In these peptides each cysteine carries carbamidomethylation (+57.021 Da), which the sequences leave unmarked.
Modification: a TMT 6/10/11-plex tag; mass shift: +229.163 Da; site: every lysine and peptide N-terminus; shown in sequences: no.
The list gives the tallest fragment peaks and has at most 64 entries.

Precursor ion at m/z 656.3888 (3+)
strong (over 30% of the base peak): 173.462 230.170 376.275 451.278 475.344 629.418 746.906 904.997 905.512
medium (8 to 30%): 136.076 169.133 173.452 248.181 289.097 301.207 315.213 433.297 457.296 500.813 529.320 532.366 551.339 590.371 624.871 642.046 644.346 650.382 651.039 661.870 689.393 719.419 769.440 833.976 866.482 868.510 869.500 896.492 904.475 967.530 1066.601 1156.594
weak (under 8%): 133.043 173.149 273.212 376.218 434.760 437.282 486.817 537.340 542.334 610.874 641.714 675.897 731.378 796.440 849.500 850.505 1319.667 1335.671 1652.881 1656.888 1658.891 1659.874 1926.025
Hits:
1. AGKGEVTFEDVK (firm, 99%)
Elemental formula: C80[13C]12H150N17[15N]3O26
Calculated mass: 1966.1344 Da
Mass error: +5.2 ppm
Intensity explained: 41%
Taxon: Homo sapiens
Observed mass: 1966.145 Da
Order not fixed by the main ion series: G2-E5
Peak assignments: cleaved tag at 230.170 | a1 at 273.212 | b1 at 301.207 | y1 at 376.275 | b5++ at 451.278 | y2 at 475.344 | b6++ at 500.813 | b7-H2O++ at 542.334 | b7++ at 551.339 | y3 at 590.371 | b8++ at 624.871 | parent-H2O+++ at 650.382 | b9++ at 689.393 | y4 at 719.419 | b10++ at 746.906 | b11++ at 796.440 | y11++ at 833.976 | y5 at 866.482 | y6 at 967.530 | y7 at 1066.601

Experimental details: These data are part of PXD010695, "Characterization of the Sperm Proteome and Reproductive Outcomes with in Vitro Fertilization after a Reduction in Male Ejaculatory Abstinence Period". The analysed material came from Homo sapiens. Conditions of this sample: material: sperm from semen; clinical group: normal. Protease used: trypsin. Recorded with HCD fragmentation (instrument: Orbitrap Fusion).